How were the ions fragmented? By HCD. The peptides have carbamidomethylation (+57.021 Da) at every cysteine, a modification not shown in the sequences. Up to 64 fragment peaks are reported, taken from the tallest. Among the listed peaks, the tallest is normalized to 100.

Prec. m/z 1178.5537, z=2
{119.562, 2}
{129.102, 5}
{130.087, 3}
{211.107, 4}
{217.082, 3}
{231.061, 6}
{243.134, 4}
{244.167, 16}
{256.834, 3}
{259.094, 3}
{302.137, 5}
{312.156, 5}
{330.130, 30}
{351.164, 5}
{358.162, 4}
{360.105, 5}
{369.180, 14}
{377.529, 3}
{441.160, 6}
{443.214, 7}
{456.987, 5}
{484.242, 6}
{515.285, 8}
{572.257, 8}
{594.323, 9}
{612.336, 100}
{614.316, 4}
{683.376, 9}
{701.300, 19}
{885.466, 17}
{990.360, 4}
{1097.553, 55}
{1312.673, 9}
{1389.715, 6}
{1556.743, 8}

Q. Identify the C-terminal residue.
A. Lysine [K].

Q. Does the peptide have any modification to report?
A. No, there is none to report.

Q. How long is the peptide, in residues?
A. Residue count: 22.

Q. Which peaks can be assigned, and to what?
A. y6 612.336, y11 1097.553, b3 330.130, b6 701.300, y9 885.466, y2 244.167, int PPSS 369.180, y6-H2O 594.323, y7 683.376, y13 1312.673, y15 1556.743, y5 515.285, b5 572.257, b4 443.214, b2 231.061, a3 302.137, y1-H2O 129.102, int IE 243.134, int EEV 358.162, int EE 259.094, y1-NH3 130.087, int DT 217.082

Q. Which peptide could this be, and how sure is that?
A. DDVIEEVEDSKPDTTAPPSSPK
Probability: 0.99
Lower-ranked matches: none found

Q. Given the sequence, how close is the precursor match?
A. With a calculated m/z of 1178.5555, the error comes to -1.6 ppm.

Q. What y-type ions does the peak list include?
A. y2, y5, y6, y7, y9, y11, y13 and y15.

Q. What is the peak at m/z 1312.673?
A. The identity of the m/z 1312.673 peak is y13: the last 13 residues (SKPDTTAPPSSPK), charge 1+.

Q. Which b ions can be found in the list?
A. b2, b3, b4, b5 and b6.